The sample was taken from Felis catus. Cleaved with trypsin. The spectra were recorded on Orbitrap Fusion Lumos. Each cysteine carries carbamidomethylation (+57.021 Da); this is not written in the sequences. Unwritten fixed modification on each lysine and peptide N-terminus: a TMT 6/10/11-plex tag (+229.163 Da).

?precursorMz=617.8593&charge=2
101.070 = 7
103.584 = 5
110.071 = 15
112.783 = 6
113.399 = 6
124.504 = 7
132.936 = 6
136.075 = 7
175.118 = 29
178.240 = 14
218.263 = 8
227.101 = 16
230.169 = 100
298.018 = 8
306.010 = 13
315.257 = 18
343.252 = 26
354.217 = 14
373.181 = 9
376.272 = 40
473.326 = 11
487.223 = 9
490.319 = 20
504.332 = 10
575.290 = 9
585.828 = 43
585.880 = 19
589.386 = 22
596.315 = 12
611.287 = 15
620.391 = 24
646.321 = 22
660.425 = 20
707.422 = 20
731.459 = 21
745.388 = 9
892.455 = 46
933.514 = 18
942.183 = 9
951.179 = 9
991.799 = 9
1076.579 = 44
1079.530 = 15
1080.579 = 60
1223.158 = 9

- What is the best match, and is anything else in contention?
    IFVAANSGAR (very strong)

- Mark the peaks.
  175.118 is y1 | 230.169 is intact tag | 315.257 is a1 | 343.252 is b1 | 373.181 is y4-NH3 | 487.223 is y5-NH3 | 490.319 is b2 | 575.290 is y6 | 589.386 is b3 | 646.321 is y7 | 660.425 is b4 | 731.459 is b5 | 745.388 is y8 | 892.455 is y9